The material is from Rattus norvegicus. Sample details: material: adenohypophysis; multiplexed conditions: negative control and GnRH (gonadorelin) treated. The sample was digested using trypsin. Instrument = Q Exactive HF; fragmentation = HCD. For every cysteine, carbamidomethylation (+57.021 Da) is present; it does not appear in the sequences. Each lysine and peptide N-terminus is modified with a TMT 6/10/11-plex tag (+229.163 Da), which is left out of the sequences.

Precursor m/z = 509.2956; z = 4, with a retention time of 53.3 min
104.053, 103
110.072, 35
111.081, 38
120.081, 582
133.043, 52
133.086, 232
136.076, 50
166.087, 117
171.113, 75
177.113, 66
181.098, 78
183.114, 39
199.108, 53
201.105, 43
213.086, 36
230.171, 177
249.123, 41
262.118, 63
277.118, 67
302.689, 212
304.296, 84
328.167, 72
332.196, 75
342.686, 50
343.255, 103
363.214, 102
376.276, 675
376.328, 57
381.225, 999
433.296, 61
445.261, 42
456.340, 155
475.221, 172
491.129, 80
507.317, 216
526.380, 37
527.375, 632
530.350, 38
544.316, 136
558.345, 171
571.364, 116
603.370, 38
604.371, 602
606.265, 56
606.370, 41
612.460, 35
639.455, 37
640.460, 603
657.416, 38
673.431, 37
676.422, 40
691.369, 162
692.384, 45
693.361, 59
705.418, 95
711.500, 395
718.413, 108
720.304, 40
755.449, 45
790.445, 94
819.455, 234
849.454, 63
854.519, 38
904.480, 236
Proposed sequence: ILALAPTFEMNPMK (confidence 99%)
Mods: only the fixed ones
Elemental formula: C88[13C]8H158N18[15N]2O23S2
Calculated monoisotopic mass: 2033.1459 Da
Precursor mass error: +3.6 ppm
Bond coverage: 10 of 13
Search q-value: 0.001
From protein: Contactin-1 (Cntn1, Q63198)
Position in protein: 408-421
Observed mass: 2033.153 Da
Order not fixed by the main ion series: P6-E9
Fragment annotation: y1 = 376.276, y2 = 507.317, y3 = 604.371, y3++ = 302.689, y4 = 718.413, y5 = 849.454, b1 = 343.255, b2 = 456.340, b3 = 527.375, b4 = 640.460, b5 = 711.500, int. PT-CO = 171.113, int. PT-H2O = 181.098, int. PT = 199.108, int. TF = 249.123, int. FE = 277.118, int. PTFE = 475.221, int. PTFEM = 606.265, int. PTFEMN = 720.304, immonium M = 104.053, immonium F = 120.081, tag ion = 230.171